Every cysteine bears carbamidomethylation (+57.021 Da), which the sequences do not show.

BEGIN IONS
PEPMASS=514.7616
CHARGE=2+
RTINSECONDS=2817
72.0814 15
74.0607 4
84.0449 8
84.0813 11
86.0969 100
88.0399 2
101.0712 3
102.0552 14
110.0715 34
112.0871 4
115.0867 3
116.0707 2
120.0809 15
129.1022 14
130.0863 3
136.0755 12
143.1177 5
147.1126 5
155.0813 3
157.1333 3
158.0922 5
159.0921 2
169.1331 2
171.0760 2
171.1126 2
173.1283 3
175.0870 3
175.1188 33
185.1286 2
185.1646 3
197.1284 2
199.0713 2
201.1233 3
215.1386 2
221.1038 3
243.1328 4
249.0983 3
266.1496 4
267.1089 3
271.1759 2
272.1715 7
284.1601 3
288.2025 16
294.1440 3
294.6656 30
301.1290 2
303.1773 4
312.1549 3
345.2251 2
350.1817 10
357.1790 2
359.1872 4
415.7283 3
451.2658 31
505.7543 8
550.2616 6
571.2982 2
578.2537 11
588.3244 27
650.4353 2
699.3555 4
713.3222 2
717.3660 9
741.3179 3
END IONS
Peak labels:
m/z 175.1188: y1
m/z 288.2025: y2
m/z 451.2658: y3
m/z 588.3244: y4
m/z 294.6656: y4++
m/z 717.3660: y5
m/z 359.1872: y5++
m/z 415.7283: y6++
m/z 199.0713: b2
m/z 312.1549: b3
m/z 578.2537: b5
m/z 741.3179: b6
m/z 158.0922: y1-NH3
m/z 271.1759: y2-NH3
m/z 571.2982: y4-NH3
m/z 699.3555: y5-H2O
m/z 350.1817: y5-H2O++
m/z 294.1440: b3-H2O
m/z 84.0449: a1
m/z 171.0760: a2
m/z 284.1601: a3
m/z 550.2616: a5
m/z 713.3222: a6
m/z 505.7543: prec-H2O++
m/z 173.1283: int SL-CO
m/z 201.1233: int SL
m/z 215.1386: int LE-CO
m/z 243.1328: int LE
m/z 249.0983: int EH-H2O
m/z 267.1089: int EH
m/z 301.1290: int HY
m/z 86.0969: L/I immonium
m/z 101.0712: Q immonium
m/z 102.0552: E immonium
m/z 110.0715: H immonium
m/z 112.0871: R-NH3 immonium
m/z 136.0755: Y immonium
Plausible peptides: {"(pyro)-QSLEHYLR": 0.99}
Modified residues: cyclisation to pyroglutamate on the N-terminus; Formula: C46H69N13O14; Calculated mass: 1027.5087 Da; Bond coverage: 6 of 7; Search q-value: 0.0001

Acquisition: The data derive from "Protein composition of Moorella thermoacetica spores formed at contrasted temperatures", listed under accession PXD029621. The sample was sourced from Moorella thermoacetica ATCC 39073. Peptides were produced with trypsin as the protease. Instrument used: Exactive Plus. Fragmentation used: HCD.